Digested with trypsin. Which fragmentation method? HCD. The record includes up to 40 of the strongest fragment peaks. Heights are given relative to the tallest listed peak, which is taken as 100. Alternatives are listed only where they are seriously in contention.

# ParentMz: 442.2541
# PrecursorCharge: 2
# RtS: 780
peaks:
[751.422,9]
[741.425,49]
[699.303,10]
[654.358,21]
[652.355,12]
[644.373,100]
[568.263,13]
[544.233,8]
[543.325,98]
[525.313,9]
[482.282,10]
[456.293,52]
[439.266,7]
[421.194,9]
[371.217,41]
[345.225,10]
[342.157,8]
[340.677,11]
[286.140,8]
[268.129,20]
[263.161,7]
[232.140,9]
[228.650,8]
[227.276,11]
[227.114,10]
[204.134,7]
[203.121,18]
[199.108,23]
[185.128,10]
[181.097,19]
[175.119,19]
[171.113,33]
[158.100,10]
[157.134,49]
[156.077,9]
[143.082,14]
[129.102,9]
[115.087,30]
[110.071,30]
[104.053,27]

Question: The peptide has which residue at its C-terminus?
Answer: R, arginine.

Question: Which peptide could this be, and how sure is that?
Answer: AAPTSPLAR
Estimated probability: 0.99
Next best: none found

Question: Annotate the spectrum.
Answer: 115.087 a2, 143.082 b2, 157.134 internal LA-CO, 171.113 internal PT-CO, 175.119 y1, 181.097 internal PT-H2O, 185.128 internal LA, 199.108 internal PT, 228.650 y4(2+), 263.161 y5-H2O(2+), 268.129 internal PTS-H2O, 286.140 internal PTS, 371.217 y7(2+), 439.266 y4-NH3, 456.293 y4, 525.313 y5-H2O, 543.325 y5, 644.373 y6, 741.425 y7

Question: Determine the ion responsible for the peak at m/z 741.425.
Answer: The peak at m/z 741.425 is the ion y7, which here means the last 7 residues (PTSPLAR), charge 1+.

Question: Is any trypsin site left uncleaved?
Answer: No missed cleavages.

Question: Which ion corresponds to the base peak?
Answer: m/z: 644.373 | Ion: y6 | Description: the last 6 residues (TSPLAR), charge 1+

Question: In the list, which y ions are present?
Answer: y1, y4, y5, y6 and y7.